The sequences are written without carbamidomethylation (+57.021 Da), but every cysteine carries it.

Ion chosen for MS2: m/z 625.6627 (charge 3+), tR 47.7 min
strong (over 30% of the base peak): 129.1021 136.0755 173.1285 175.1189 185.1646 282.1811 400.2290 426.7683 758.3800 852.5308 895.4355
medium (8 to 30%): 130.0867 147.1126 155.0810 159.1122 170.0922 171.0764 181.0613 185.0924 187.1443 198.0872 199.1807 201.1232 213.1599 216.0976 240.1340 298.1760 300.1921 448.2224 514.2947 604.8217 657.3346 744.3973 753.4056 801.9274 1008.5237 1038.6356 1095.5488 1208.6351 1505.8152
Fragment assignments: 175.12 = y1+ | 400.23 = y3+ | 657.33 = y5+ | 758.38 = y6+ | 895.44 = y7+ | 448.22 = y7++ | 1008.52 = y8+ | 1095.55 = y9+ | 1208.64 = y10+ | 604.82 = y10++ | 1505.82 = y13+ | 753.41 = y13++ | 801.93 = y14++ | 216.10 = b2+ | 744.40 = y13-H2O++ | 198.09 = b2-H2O+ | 298.18 = PSL internal
Top candidate: QSGPPSLLSIHTQEPQR
Match confidence: 0.99
Also possible: none close
Calculated monoisotopic mass: 1873.9646 Da
Intensity explained: 38%
Backbone bonds with an ion: 11 of 16
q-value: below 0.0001
Order taken from the database: Q1-S2, P5-L7, Q13-E14, P15-Q16

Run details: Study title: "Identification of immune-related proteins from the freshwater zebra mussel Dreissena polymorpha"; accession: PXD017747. This sample is of Dreissena polymorpha origin. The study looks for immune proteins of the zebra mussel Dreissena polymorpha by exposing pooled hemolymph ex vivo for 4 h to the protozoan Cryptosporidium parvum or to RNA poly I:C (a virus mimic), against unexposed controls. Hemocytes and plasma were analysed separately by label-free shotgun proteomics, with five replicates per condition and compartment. The digesting enzyme was trypsin. Source instrument: Q Exactive HF.